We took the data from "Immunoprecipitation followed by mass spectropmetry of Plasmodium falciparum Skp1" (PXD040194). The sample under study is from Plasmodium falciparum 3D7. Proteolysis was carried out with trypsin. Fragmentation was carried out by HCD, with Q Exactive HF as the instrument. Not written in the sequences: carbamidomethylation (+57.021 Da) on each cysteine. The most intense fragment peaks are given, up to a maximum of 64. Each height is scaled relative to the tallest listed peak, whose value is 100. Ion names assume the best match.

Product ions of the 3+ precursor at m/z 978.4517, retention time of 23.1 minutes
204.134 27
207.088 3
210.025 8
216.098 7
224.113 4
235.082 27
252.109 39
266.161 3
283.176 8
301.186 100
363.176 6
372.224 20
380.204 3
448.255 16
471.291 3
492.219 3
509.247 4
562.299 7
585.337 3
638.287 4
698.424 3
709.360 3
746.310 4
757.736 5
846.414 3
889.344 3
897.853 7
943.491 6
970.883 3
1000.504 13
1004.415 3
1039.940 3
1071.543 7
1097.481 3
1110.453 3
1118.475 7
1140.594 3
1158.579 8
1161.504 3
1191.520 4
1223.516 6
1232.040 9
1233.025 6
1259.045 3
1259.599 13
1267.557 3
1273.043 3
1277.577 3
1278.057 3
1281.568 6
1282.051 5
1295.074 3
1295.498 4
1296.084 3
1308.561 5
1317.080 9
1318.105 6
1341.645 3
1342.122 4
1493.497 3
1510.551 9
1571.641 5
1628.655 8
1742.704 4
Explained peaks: 204.13 is y2 | 301.19 is y3 | 372.22 is y4 | 471.29 is y5 | 585.34 is y6 | 698.42 is y7 | 1277.58 is y24^2 | 1341.65 is y25^2 | 252.11 is b2 | 380.20 is b3 | 509.25 is b4 | 638.29 is b5 | 897.85 is b16^2 | 1004.42 is b18^2 | 1118.48 is b20^2 | 1232.04 is b22^2 | 1281.57 is b23^2 | 1317.08 is b24^2 | 283.18 is y3-H2O | 235.08 is b2-NH3 | 363.18 is b3-NH3 | 492.22 is b4-NH3 | 889.34 is b16-NH3^2 | 1223.52 is b22-NH3^2 | 1273.04 is b23-NH3^2 | 1308.56 is b24-NH3^2 | 224.11 is a2 | 216.10 is int(SQ) | 266.16 is int(HK)
Best match: NHKEEMSQLTGQNSGDVNVEINVAPGK with a calcium ion in place of two protons (+37.947 Da) (unlocalised)
Assignment confidence: 0.40
Precursor neutral mass: 2932.333 Da